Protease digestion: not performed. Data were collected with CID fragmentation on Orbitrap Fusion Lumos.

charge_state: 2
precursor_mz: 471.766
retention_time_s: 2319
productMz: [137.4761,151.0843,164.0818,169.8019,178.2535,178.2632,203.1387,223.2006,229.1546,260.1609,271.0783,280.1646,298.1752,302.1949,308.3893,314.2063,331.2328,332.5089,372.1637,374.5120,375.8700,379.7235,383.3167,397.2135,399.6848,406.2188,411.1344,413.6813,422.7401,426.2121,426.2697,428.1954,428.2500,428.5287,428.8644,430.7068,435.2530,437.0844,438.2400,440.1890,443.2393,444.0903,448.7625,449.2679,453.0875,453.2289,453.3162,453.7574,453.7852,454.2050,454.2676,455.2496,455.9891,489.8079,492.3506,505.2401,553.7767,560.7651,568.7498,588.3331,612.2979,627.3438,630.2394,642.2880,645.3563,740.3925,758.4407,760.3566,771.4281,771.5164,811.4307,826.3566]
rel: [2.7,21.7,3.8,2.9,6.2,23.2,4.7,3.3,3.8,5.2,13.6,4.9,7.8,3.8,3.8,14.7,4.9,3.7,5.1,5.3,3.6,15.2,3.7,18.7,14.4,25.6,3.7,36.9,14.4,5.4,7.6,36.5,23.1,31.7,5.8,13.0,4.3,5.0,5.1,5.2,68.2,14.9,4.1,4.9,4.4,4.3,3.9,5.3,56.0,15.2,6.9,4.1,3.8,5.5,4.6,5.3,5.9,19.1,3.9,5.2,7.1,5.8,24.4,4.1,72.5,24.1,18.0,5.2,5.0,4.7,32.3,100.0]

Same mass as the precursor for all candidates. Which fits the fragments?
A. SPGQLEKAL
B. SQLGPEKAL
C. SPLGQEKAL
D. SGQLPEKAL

The answer is C.

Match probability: 0.99
Assignments: 203.1387 = y2+, 280.1646 = b3-H2O+, 298.1752 = b3+, 314.2063 = y3-NH3+, 331.2328 = y3+, 379.7235 = y7++, 397.2135 = b8-H2O++, 406.2188 = b8++, 428.2500 = y8++, 588.3331 = y5+, 612.2979 = b6+, 627.3438 = y6-H2O+, 645.3563 = y6+, 740.3925 = b7+, 758.4407 = y7+, 811.4307 = b8+